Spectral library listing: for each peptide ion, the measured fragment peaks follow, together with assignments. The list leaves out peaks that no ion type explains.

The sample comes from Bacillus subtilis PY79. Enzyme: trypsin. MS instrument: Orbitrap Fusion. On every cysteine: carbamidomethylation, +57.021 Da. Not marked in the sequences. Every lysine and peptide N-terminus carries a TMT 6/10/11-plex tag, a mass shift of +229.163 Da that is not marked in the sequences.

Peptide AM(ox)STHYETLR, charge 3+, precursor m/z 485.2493
110.0713   895 (imm H)
136.0759   140 (imm Y)
158.0927   64 (y1-NH3)
175.1191   292 (y1)
230.1705   504 (intact tag)
271.1770   37 (y2-NH3)
273.1351   36 (HY-CO internal)
273.2130   91 (a1)
288.2031   32 (y2)
293.1129   48 (YE internal)
301.1296   60 (HY internal)
301.2079   168 (b1)
372.2243   40 (y3-NH3)
376.1503   52 (YET-H2O internal)
384.2466   38 (b2-CH4SO)
389.2520   129 (y3)
394.1609   54 (YET internal)
409.7128   99 (y6++)
448.2453   88 (b2)
471.2773   157 (b3-CH4SO)
500.2840   39 (y4-H2O)
518.2946   420 (y4)
535.2768   46 (b3)
572.3260   415 (b4-CH4SO)
618.3165   95 (b4-H2O)
636.3230   188 (b4)
664.3287   51 (y5-NH3)
681.3588   999 (y5)
818.4186   116 (y6)
Conf.: very high